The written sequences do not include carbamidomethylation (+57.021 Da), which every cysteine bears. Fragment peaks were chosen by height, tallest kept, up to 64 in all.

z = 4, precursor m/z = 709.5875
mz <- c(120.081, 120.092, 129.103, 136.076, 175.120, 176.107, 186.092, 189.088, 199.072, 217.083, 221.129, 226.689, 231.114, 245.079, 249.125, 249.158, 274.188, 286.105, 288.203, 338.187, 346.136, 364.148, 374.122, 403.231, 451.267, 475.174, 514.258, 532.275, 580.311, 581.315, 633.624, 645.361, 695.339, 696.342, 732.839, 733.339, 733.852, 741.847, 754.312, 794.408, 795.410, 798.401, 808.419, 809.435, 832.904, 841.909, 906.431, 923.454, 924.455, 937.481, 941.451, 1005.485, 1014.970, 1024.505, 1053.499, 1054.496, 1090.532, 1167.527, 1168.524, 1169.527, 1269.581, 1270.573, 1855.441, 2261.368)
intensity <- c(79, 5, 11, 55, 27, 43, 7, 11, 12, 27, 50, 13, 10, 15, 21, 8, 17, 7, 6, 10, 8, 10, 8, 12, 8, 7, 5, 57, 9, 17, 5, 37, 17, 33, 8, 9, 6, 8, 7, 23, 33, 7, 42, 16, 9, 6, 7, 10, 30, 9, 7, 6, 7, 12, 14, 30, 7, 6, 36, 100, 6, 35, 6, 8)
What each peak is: 175.120 is y1 +R, 274.188 is y2 +V, 403.231 is y3 +E, 532.275 is y4 +E, 645.361 is y5 +I, 808.419 is y6 +Y, 937.481 is y7 +E, 1024.505 is y8 +S, 754.312 is b6, 741.847 is b13++, 798.401 is b14++ +L, 841.909 is b15++ +S, 906.431 is b16++ +E, 633.624 is b17+++ +S, 514.258 is y4-H2O, 1090.532 is y19-NH3++, 732.839 is b13-H2O++, 733.339 is b13-NH3++, 832.904 is b15-H2O++, 136.076 is immonium Y
Best hit: KMYSEDKPLSSESLSESEYIEEVR
Estimated confidence: good, 90%
Calculated monoisotopic mass: 2834.3168 Da
Share of listed intensity explained: 29%
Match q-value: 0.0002
From protein: Protein FAM133B (FAM133B, Q5BKY9)
Location: 182-205
Protein's organism: Homo sapiens
Precursor neutral mass: 2834.321 Da
Stretches of unproven order: K1-D6, K7-S13

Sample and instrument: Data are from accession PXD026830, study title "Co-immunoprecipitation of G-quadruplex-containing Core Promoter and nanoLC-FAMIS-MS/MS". Organism of origin: Homo sapiens. The sample: strain: HEK293T; material: nuclear extract; extract: pull-down with biotinylated G4-containing core promoter DNA; treatment: vehicle (DMSO). Peptides were generated by digestion with trypsin. Instrument: Orbitrap Exploris 480; fragmentation: HCD.